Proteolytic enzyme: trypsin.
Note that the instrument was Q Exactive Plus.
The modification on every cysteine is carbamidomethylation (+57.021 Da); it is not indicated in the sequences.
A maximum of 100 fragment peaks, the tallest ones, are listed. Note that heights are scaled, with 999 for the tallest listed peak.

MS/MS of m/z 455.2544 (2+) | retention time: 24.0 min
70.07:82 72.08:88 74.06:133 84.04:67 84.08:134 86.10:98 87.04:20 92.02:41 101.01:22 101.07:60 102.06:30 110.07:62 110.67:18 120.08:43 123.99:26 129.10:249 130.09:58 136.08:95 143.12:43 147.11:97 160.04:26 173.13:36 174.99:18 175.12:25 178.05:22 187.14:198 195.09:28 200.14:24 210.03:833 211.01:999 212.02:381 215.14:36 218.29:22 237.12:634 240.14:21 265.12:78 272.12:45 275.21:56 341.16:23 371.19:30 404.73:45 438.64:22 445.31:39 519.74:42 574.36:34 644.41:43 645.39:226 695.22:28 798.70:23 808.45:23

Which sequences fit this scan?
TYAEAVKK (prob. 0.99)

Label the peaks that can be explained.
mz,ion
147.11,y1+
275.21,y2+
445.31,y4+
574.36,y5+
645.39,y6+
404.73,y7++
265.12,b2+
129.10,y1-H2O+
130.09,y1-NH3+
74.06,a1+
237.12,a2+
272.12,internal AEA
371.19,internal AEAV
72.08,imm(V)
84.04,imm(E-H2O)
84.08,imm(K-NH3)
102.06,imm(E)
136.08,imm(Y)

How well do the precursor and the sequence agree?
The m/z should be 455.2556 in theory, so the error is -2.7 ppm.

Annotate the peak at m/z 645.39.
Ion y6+ is the peak at m/z 645.39: the last 6 residues (AEAVKK), charge 1+.